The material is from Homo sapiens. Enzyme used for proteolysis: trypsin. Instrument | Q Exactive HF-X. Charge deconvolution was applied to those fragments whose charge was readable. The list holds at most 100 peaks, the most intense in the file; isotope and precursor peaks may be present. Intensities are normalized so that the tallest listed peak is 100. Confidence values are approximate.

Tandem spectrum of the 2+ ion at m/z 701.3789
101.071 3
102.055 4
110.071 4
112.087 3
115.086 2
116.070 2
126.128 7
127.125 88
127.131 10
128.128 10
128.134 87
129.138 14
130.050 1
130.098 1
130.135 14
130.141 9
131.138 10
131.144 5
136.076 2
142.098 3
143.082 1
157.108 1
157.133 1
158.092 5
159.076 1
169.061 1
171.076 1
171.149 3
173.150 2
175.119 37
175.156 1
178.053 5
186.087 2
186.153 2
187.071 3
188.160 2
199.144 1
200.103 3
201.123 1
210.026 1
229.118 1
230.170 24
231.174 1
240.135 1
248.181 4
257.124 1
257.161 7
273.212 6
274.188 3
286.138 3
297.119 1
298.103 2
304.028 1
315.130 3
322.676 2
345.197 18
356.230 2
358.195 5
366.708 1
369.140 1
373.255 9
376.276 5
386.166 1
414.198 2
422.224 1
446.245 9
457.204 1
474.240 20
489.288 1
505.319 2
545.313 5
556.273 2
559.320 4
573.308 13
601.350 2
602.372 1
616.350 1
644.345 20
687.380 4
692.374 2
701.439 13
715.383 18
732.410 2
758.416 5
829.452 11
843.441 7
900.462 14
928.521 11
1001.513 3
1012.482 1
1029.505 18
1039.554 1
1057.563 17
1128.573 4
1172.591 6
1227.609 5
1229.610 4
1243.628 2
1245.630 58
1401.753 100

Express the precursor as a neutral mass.
Take the m/z, subtract 1.00728, multiply what remains by 2, and you get 1400.743 Da.

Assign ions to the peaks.
ion	m/z
y1 +R	175.119
y2 +V	274.188
y3 +V	373.255
y5 +GE	559.320
y6 +Q	687.380
y7 +A	758.416
y8 +A	829.452
y9 +V	928.521
y10 +E	1057.563
b1 +[TMT6plex]-D	345.197
b2 +E	474.240
b3 +V	573.308
b4 +A	644.345
b5 +A	715.383
b6 +Q	843.441
b7 +G	900.462
b8 +E	1029.505
b9 +V	1128.573
y1-H2O	157.108
y1-NH3	158.092
y2-NH3	257.161
y3-NH3	356.230
y10-H2O	1039.554
b8-NH3	1012.482
a2	446.245
a3	545.313
a4	616.350
a8	1001.513
precursor-H2O++	692.374
precursor	1401.753
int AA-CO	115.086
int AA	143.082
int GE-CO	159.076
int GE-H2O	169.061
int VV-CO	171.149
int QG	186.087
int GE	187.071
int VV	199.144
int AQ	200.103
int EV-CO	201.123
int EV	229.118
int AQG	257.124
int GEV	286.138
int QGE-H2O	297.119
int QGE	315.130
int AQGE	386.166
int QGEV	414.198
imm(Q)	101.071
imm(E)	102.055
imm(R-NH3)	112.087
intact tag	230.170
reporter	126.128
reporter	127.125
reporter	127.131
reporter	128.128
reporter	128.134
reporter	129.138
reporter	130.135
reporter	130.141
reporter	131.138
reporter	131.144
intact tag 13C	231.174

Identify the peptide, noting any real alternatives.
[TMT6plex]-DEVAAQGEVVR [0.99]

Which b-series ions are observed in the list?
b1, b2, b3, b4, b5, b6, b7, b8 and b9.

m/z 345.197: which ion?
mz=345.197; ion=b1; description=the first residue (D), charge 1+

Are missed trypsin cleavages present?
No.

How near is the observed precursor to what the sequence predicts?
theoretical_mz=701.3804; error=-2.1 ppm.